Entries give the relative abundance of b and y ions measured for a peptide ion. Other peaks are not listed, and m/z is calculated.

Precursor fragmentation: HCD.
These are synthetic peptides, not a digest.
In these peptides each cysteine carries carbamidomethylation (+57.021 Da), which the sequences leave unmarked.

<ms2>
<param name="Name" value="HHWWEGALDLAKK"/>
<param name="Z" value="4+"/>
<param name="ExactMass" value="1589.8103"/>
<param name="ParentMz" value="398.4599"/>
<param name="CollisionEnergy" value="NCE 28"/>
<productMz>138.066 147.113 173.626 230.168 231.106 253.497 275.125 275.208 287.682 324.146 344.224 346.245 377.545 379.742 388.667 408.253 417.178 452.696 459.329 461.204 472.774 482.242 509.238 565.814 566.752 574.356 647.284 687.440 758.477 776.326 815.499 833.348 904.385 944.541 1017.469 1132.496</productMz>
<height>3 29 3 35 7 1 100 33 13 44 27 82 2 12 18 46 89 58 61 49 11 4 5 3 18 88 29 36 6 11 12 24 32 3 1 3</height>
<label>"b(2)++" "y(1)" "y(3)++" "y(4)++" "b(3)++" "y(7)+++" "b(2)" "y(2)" "y(5)++" "b(4)++" "y(6)++" "y(3)" "y(10)+++" "y(7)++" "b(5)++" "y(8)++" "b(6)++" "b(7)++" "y(4)" "b(3)" "y(9)++" "b(12)+++" "b(8)++" "y(10)++" "b(9)++" "y(5)" "b(4)" "y(6)" "y(7)" "b(5)" "y(8)" "b(6)" "b(7)" "y(9)" "b(8)" "b(9)"</label>
</ms2>

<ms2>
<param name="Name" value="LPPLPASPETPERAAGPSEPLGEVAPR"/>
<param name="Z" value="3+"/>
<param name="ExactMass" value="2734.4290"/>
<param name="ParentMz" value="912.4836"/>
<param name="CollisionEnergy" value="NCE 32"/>
<productMz>175.119 211.144 272.172 308.197 343.209 421.281 442.277 576.306 628.341 753.905 838.478 866.952 917.476 1030.524 1074.040 1109.559 1151.605 1158.085 1208.627 1214.627 1263.153</productMz>
<height>10 79 8 100 9 33 16 2 5 9 26 9 14 26 9 11 5 98 5 8 52</height>
<label>"y(1)" "b(2)" "y(2)" "b(3)" "y(3)" "b(4)" "y(4)" "y(11)++" "y(6)" "y(15)++" "y(8)" "y(17)++" "y(18)++" "y(20)++" "y(21)++" "y(22)++" "y(11)" "y(23)++" "y(12)" "y(24)++" "y(25)++"</label>
</ms2>

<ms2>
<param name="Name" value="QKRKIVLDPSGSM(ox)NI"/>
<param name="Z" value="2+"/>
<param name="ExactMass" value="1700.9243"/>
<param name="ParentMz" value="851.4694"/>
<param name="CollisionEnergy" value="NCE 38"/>
<productMz>246.145 413.262 491.314 541.357 654.441 655.383 721.319 753.509 787.440 866.593 981.620 1222.727</productMz>
<height>7 5 3 7 8 7 15 9 4 15 100 5</height>
<label>"y(2)" "b(3)" "b(8)++" "b(4)" "b(5)" "b(12)++" "y(7)" "b(6)" "y(14)++" "b(7)" "b(8)" "b(11)"</label>
</ms2>

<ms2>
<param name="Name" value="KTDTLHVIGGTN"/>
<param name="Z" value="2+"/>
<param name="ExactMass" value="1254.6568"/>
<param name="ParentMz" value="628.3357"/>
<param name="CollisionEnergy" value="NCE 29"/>
<productMz>133.061 230.150 234.108 291.130 345.177 348.151 348.687 398.222 454.764 461.235 483.274 511.785 559.309 560.304 562.309 696.367 697.363 795.436 810.447 908.520 911.495 965.541 1022.563 1026.521 1123.611 1127.569</productMz>
<height>65 12 35 11 18 45 18 45 12 66 16 24 29 27 79 47 44 91 8 100 12 21 20 18 24 33</height>
<label>"y(1)" "b(2)" "y(2)" "y(3)" "b(3)" "y(4)" "b(6)++" "b(7)++" "b(8)++" "y(5)" "b(9)++" "b(10)++" "b(5)" "y(6)" "b(11)++" "b(6)" "y(7)" "b(7)" "y(8)" "b(8)" "y(9)" "b(9)" "b(10)" "y(10)" "b(11)" "y(11)"</label>
</ms2>

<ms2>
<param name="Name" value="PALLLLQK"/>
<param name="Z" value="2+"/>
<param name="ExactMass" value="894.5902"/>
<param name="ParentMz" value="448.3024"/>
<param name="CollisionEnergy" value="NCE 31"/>
<productMz>147.113 169.097 275.171 282.181 388.255 395.265 501.340 508.349 614.424 621.433 727.508 749.492 798.545</productMz>
<height>27 100 25 52 33 34 33 37 45 9 78 1 73</height>
<label>"y(1)" "b(2)" "y(2)" "b(3)" "y(3)" "b(4)" "y(4)" "b(5)" "y(5)" "b(6)" "y(6)" "b(7)" "y(7)"</label>
</ms2>

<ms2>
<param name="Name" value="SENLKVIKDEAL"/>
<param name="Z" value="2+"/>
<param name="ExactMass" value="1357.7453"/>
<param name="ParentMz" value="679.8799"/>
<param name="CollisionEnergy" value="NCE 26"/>
<productMz>132.102 203.139 217.082 331.125 444.209 514.293 571.843 575.304 578.814 614.333 671.372 688.388 784.456 787.456 912.551 915.551 1027.578 1028.635 1142.678 1156.621</productMz>
<height>12 30 47 73 76 15 44 59 61 69 95 47 100 74 13 71 15 18 13 16</height>
<label>"y(1)" "y(2)" "b(2)" "b(3)" "b(4)" "b(9)++" "y(10)++" "y(5)" "b(10)++" "b(11)++" "b(6)" "y(6)" "b(7)" "y(7)" "b(8)" "y(8)" "b(9)" "y(9)" "y(10)" "b(10)"</label>
</ms2>

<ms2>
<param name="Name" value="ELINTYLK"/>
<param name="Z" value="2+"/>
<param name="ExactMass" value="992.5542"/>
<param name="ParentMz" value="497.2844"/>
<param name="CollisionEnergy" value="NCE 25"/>
<productMz>147.113 243.134 260.197 319.679 356.218 376.221 423.260 432.763 470.261 524.308 638.351 751.435 847.456 864.519</productMz>
<height>20 19 12 1 1 23 12 2 1 30 100 61 1 3</height>
<label>"y(1)" "b(2)" "y(2)" "y(5)++" "b(3)" "y(6)++" "y(3)" "y(7)++" "b(4)" "y(4)" "y(5)" "y(6)" "b(7)" "y(7)"</label>
</ms2>

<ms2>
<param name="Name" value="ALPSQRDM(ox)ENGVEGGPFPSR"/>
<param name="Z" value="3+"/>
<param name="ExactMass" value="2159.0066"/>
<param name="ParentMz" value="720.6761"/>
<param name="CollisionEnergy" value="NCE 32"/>
<productMz>175.119 185.128 262.151 302.166 330.677 359.204 506.272 603.325 660.346 717.368 832.378 846.410 896.408 939.924 945.479 988.450 1002.500 1044.478 1116.543 1215.542</productMz>
<height>6 22 4 15 3 40 8 34 19 81 4 100 7 22 6 87 13 3 4 3</height>
<label>"y(1)" "b(2)" "y(2)" "y(5)++" "y(6)++" "y(3)" "y(4)" "y(5)" "y(6)" "y(7)" "y(15)++" "y(8)" "y(16)++" "y(17)++" "y(9)" "y(18)++" "y(10)" "b(9)" "y(11)" "b(11)"</label>
</ms2>

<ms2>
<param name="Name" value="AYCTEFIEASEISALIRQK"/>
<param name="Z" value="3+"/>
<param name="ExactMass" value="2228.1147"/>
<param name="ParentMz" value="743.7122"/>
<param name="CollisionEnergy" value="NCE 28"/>
<productMz>147.113 235.108 275.171 395.138 408.259 431.272 464.801 496.186 544.357 572.838 608.356 625.229 657.441 672.878 728.478 729.420 772.297 802.954 815.510 867.475 885.381 917.999 928.594 998.014 1057.636 1079.546 1144.668 1215.706 1344.748 1457.832</productMz>
<height>2 26 2 22 2 8 2 2 7 4 10 3 6 29 6 42 2 66 19 58 1 100 9 98 5 2 9 7 8 1</height>
<label>"y(1)" "b(2)" "y(2)" "b(3)" "y(7)++" "y(3)" "y(8)++" "b(4)" "y(4)" "y(10)++" "y(11)++" "b(5)" "y(5)" "y(12)++" "y(6)" "y(13)++" "b(6)" "y(14)++" "y(7)" "y(15)++" "b(7)" "y(16)++" "y(8)" "y(17)++" "y(9)" "y(18)++" "y(10)" "y(11)" "y(12)" "y(13)"</label>
</ms2>

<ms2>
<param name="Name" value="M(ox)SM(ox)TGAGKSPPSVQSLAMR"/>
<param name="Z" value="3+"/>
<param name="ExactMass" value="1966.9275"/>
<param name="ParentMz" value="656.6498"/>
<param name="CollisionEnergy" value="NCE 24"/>
<productMz>175.119 235.075 382.110 483.158 490.712 494.766 543.292 577.313 582.755 586.808 632.289 679.366 696.318 705.371 714.885 743.396 793.920 796.333 804.440 867.437 883.365 891.472 910.953 988.524 1085.577 1164.502 1172.609</productMz>
<height>15 15 16 10 7 6 100 29 8 5 7 28 6 42 12 40 42 9 7 23 18 7 19 28 16 5 11</height>
<label>"y(1)" "b(2)" "b(3)" "b(4)" "b(10)++" "y(9)++" "y(10)++" "y(5)" "b(12)++" "y(11)++" "b(13)++" "y(13)++" "b(14)++" "y(6)" "y(14)++" "y(15)++" "y(16)++" "b(8)" "y(7)" "y(17)++" "b(9)" "y(8)" "y(18)++" "y(9)" "y(10)" "b(12)" "y(11)"</label>
</ms2>

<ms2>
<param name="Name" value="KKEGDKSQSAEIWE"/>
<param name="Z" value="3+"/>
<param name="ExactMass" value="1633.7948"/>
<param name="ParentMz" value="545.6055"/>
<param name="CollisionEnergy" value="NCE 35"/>
<productMz>129.102 148.060 257.197 334.140 386.240 447.224 451.241 494.757 530.275 558.288 594.796 651.338 686.383 744.378 773.415 901.474 988.506 1059.543 1188.585 1301.670</productMz>
<height>52 100 8 26 4 1 3 5 14 8 69 40 5 8 3 4 2 3 9 3</height>
<label>"b(2)++" "y(1)" "b(2)" "y(2)" "b(3)" "y(3)" "b(8)++" "b(9)++" "b(10)++" "b(5)" "b(11)++" "b(12)++" "b(6)" "b(13)++" "b(7)" "b(8)" "b(9)" "b(10)" "b(11)" "b(12)"</label>
</ms2>